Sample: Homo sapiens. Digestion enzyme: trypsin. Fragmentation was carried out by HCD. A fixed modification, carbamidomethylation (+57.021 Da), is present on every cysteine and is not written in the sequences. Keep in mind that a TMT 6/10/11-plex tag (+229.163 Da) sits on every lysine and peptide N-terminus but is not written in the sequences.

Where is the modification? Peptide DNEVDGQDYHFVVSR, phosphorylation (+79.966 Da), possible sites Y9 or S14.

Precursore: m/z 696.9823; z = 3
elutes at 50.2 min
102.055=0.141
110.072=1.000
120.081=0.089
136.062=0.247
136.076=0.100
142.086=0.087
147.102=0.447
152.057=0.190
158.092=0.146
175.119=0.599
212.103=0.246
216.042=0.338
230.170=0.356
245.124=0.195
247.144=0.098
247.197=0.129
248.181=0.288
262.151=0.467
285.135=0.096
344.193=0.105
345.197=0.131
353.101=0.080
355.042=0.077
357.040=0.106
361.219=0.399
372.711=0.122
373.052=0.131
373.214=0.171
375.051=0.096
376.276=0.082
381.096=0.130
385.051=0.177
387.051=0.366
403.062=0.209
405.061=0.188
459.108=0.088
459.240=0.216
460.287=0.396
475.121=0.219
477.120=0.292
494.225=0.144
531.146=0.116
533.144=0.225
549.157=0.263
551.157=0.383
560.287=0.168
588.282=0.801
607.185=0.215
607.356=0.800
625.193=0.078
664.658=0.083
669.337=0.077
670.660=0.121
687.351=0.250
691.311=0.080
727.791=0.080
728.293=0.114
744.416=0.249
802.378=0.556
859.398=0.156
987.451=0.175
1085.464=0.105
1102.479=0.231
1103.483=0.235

Answer: Y9 (DNEVDGQDY[+79.9663]HFVVSR). Y9, not S14, is consistent with y2 at 262.151, y3 at 361.219 and y5 at 607.356.

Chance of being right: 99%
Assignments: {"175.12": "y1", "262.15": "y2", "361.22": "y3", "460.29": "y4", "607.36": "y5", "744.42": "y6", "372.71": "y6²⁺", "494.23": "y7²⁺", "345.20": "b1", "459.24": "b2", "588.28": "b3", "687.35": "b4", "802.38": "b5", "859.40": "b6", "987.45": "b7", "1102.48": "b8", "158.09": "y1-NH3", "245.12": "y2-NH3", "344.19": "y3-NH3", "669.34": "b4-H2O", "1085.46": "b8-NH3", "560.29": "a3", "247.14": "int FV", "285.14": "int HF", "353.10": "int Y[+79.9663]H-CO", "381.10": "int Y[+79.9663]H", "102.06": "immonium E", "110.07": "immonium H", "120.08": "immonium F", "136.08": "immonium Y", "216.04": "immonium Y(ph)", "230.17": "intact tag", "1103.48": "b8 isotope"}